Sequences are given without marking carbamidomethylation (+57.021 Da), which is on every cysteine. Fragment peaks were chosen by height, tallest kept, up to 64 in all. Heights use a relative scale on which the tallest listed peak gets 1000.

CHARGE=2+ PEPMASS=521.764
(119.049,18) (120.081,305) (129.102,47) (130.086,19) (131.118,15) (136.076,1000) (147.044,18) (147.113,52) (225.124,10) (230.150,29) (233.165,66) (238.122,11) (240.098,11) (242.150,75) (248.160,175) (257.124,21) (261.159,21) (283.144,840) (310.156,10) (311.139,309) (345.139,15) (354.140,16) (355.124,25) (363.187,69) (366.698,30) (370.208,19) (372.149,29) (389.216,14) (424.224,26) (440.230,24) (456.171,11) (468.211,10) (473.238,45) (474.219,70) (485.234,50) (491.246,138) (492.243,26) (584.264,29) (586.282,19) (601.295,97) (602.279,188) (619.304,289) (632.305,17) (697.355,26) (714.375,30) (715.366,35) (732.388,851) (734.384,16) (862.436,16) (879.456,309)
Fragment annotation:
mz,ion
136.076,Imm-Y
732.388,y6
283.144,a2
311.139,b2
879.456,y7
120.081,Imm-F
619.304,y5
602.279,y5-NH3
248.160,y2
491.246,y4
601.295,y5-H2O
242.150,internal IQ
474.219,y4-NH3
363.187,y3
233.165,internal FI-CO
147.113,y1
485.234,internal IQQD
129.102,y1-H2O
473.238,y4-H2O
715.366,y6-NH3
714.375,y6-H2O
366.698,y6 2+
372.149,internal QQD
230.150,y2-H2O
424.224,b3
440.230,y7 2+
257.124,internal QQ
261.159,internal FI
370.208,internal IQQ
130.086,y1-NH3
862.436,y7-NH3
345.139,internal QDT
389.216,internal FIQ
310.156,y5 2+
Peptide candidates:
  YFIQQDTK - firm
Mods: none | Elemental formula: C48H71N11O15 | Calculated monoisotopic mass: 1041.5131 Da | Explained intensity: 95% | Cleavages seen: 7 of 7 | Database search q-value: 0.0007 | Specificity: one end was not made by the enzyme

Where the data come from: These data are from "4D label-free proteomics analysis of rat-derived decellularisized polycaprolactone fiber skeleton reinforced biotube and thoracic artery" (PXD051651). The sample was taken from Rattus norvegicus. The study profiles the proteins in two decellularized rat-derived scaffolds to judge their capacity to induce vascular regeneration as vascular grafts. It compares a decellularized polycaprolactone fiber skeleton reinforced biotube with decellularized thoracic artery using label-free proteomics. The sample: material: decellularized polycaprolactone fiber reinforced biotube. Digestion enzyme: trypsin. The instrument was Orbitrap Fusion, and the fragmentation method was HCD.